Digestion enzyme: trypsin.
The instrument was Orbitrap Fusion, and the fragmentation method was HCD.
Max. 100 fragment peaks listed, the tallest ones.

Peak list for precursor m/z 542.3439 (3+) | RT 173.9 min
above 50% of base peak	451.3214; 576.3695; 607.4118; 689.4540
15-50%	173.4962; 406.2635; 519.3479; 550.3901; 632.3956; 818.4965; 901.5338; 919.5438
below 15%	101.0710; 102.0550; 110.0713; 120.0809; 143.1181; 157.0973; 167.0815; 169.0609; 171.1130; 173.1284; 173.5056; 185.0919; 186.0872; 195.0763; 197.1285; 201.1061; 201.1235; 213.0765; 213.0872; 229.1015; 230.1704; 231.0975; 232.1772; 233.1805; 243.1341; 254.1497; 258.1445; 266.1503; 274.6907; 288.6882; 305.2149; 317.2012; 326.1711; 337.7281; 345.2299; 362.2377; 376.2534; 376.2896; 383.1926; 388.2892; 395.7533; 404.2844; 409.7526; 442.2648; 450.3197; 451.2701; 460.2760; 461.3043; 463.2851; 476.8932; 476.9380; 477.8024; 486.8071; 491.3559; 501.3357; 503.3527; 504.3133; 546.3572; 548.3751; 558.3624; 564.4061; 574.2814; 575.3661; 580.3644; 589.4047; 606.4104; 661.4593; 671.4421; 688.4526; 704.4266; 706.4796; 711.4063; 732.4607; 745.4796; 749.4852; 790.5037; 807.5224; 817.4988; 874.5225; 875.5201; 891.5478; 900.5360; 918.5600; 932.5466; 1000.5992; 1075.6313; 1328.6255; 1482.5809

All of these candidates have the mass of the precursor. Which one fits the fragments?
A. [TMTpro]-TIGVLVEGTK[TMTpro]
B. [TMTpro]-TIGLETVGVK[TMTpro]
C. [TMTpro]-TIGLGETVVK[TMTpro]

B: [TMTpro]-TIGLETVGVK[TMTpro]. Matching the b and y ions to the spectrum gives 4 for A, 12 for B and 8 for C.

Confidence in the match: 0.99
Ion assignments: E immonium = 102.06, internal-IG-CO = 143.12, internal-VG = 157.10, internal-IG = 171.11, internal-TV-CO = 173.13, internal-TV = 201.12, internal-ET-H2O = 213.09, internal-ET = 231.10, internal-LE = 243.13, internal-TVG = 258.14, tag ion = 305.21, y4-NH3^2 = 345.23, y5-NH3^2 = 395.75, b1 = 406.26, y1 = 451.32, y6-NH3^2 = 460.28, a2 = 491.36, b2-H2O = 501.34, b2 = 519.35, a3 = 548.38, y2 = 550.39, b3-H2O = 558.36, b3 = 576.37, y3-H2O = 589.40, y3 = 607.41, a4 = 661.46, b4-H2O = 671.44, b4 = 689.45, y4 = 706.48, y5-NH3 = 790.50, y5 = 807.52, b5 = 818.50, a6 = 891.55, b6-H2O = 901.53, y6-H2O = 918.56, b6 = 919.54, b7-H2O = 1000.60, b8 = 1075.63